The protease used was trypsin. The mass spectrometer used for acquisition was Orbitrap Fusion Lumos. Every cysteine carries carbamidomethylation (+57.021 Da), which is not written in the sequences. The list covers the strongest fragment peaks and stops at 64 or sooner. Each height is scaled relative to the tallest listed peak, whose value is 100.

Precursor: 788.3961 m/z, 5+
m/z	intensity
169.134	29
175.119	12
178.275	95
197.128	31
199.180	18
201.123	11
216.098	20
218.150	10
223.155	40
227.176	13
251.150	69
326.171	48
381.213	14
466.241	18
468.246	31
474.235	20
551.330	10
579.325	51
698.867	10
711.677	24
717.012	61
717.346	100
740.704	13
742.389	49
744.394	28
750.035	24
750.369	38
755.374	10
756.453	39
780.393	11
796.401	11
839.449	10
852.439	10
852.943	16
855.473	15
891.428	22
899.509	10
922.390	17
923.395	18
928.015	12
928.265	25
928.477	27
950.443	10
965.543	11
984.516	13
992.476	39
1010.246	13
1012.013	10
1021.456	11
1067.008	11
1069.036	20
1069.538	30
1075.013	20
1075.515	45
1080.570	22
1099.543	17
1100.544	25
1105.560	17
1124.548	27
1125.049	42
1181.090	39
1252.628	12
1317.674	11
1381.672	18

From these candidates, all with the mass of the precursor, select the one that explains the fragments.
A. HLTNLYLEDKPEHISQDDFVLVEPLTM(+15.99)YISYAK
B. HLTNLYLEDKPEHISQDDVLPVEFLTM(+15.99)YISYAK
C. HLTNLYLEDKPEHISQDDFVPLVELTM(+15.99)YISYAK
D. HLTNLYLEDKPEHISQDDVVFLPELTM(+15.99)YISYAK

B fits best. b and y ion matches: 17 for A, 22 for B, 17 for C and 20 for D.

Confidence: firm
Peak identities: 169.13 -> internal PV-28; 197.13 -> internal PV; 201.12 -> y2-17; 216.10 -> internal TN; 218.15 -> y2; 223.16 -> a2; 251.15 -> b2; 326.17 -> internal PVE; 381.21 -> y3; 466.24 -> b4; 468.25 -> y4; 551.33 -> a5; 579.33 -> b5; 717.01 -> b18^3+; 717.35 -> b18^3+ isotope; 742.39 -> b6; 744.39 -> y6; 750.04 -> b19^3+; 750.37 -> b19^3+ isotope; 780.39 -> y13-18^2+; 852.44 -> b14^2+; 852.94 -> b14^2+ isotope; 855.47 -> b7; 891.43 -> y7; 928.48 -> y8-64; 984.52 -> b8; 992.48 -> y8; 1075.01 -> b18^2+; 1075.52 -> b18^2+ isotope; 1099.54 -> b9; 1105.56 -> y9; 1124.55 -> b19^2+; 1125.05 -> b19^2+ isotope; 1181.09 -> b20^2+; 1252.63 -> y10; 1317.67 -> y11-64; 1381.67 -> y11